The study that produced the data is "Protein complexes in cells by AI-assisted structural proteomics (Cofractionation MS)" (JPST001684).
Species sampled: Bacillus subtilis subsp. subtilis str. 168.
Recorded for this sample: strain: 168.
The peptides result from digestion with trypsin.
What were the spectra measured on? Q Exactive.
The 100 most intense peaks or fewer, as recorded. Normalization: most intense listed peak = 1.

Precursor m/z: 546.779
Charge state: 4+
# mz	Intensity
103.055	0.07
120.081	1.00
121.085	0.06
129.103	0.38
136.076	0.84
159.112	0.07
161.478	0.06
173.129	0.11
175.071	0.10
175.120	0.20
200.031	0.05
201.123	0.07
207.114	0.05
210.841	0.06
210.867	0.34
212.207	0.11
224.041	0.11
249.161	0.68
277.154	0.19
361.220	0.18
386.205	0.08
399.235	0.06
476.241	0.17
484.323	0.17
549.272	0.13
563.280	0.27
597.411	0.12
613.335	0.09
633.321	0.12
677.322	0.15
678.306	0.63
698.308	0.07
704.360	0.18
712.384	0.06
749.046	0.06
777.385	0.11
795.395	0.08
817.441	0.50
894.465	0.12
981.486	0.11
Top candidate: GNKVDVVKGEAYFVDSN[Deamidated]SVR
P(correct): 0.90
PTMs: deamidation on N17
Molecular formula: C95H150N26O33
Backbone bonds with an ion: 8 of 19
From protein: Dihydrolipoyl dehydrogenase (pdhD, P21880)
Protein positions: 109-128
Species: Bacillus subtilis
Ions assigned:
ion	m/z
F immonium	120.081
F immonium isotope	121.085
Y immonium	136.076
y1	175.120
y3	361.220
internal KGEA	386.205
b4	399.235
y4	476.241
y5	563.280
b6	613.335
y6	678.306
b13(2+)	704.360
y7	777.385